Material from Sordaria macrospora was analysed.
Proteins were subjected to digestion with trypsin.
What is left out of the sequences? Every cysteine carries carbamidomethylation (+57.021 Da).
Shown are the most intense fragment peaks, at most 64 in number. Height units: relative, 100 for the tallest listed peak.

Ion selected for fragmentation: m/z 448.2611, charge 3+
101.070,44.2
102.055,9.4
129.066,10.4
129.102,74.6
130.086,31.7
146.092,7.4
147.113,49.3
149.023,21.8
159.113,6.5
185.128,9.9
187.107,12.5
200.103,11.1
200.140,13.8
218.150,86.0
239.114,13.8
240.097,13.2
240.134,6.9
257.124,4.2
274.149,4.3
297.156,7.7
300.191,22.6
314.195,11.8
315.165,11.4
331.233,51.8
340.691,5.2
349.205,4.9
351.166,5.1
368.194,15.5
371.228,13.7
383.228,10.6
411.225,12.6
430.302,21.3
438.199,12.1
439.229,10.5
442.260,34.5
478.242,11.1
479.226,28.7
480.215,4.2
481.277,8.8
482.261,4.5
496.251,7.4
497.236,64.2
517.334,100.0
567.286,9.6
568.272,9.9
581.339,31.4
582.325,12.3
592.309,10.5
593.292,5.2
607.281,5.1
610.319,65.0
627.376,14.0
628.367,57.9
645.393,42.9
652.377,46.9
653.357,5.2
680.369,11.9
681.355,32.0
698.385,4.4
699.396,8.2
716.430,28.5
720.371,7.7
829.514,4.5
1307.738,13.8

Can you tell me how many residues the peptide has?
The peptide is 12 residues long.

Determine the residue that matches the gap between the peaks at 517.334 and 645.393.
The peaks are 128.059 apart, matching glutamine (Q) with residue mass 128.059.

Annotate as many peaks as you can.
m/z 147.11: y1+
m/z 218.15: y2+
m/z 331.23: y3+
m/z 430.30: y4+
m/z 517.33: y5+
m/z 645.39: y6+
m/z 716.43: y7+
m/z 829.51: y8+
m/z 257.12: b2+
m/z 698.39: b6+
m/z 129.10: y1-H2O+
m/z 130.09: y1-NH3+
m/z 200.14: y2-H2O+
m/z 627.38: y6-H2O+
m/z 628.37: y6-NH3+
m/z 314.20: y6-H2O++
m/z 699.40: y7-NH3+
m/z 239.11: b2-H2O+
m/z 240.10: b2-NH3+
m/z 368.19: b3-NH3+
m/z 496.25: b4-H2O+
m/z 497.24: b4-NH3+
m/z 610.32: b5-NH3+
m/z 680.37: b6-H2O+
m/z 681.36: b6-NH3+
m/z 340.69: b6-H2O++
m/z 101.07: a1+
m/z 442.26: precursor-H2O+++
m/z 159.11: int. SV-CO
m/z 185.13: int. LA
m/z 187.11: int. SV
m/z 200.10: int. AQ
m/z 297.16: int. QSV-H2O
m/z 300.19: int. SVI
m/z 315.17: int. QSV
m/z 371.23: int. KEL
m/z 102.06: imm E

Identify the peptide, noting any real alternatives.
  QQKELAQSVIAK, 99%

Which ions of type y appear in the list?
y1, y2, y3, y4, y5, y6, y7 and y8.

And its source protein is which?
ATP synthase subunit 4 (SMACR_00437, A0A8S8ZMA4), residues 201 to 212.

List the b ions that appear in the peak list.
b2 and b6.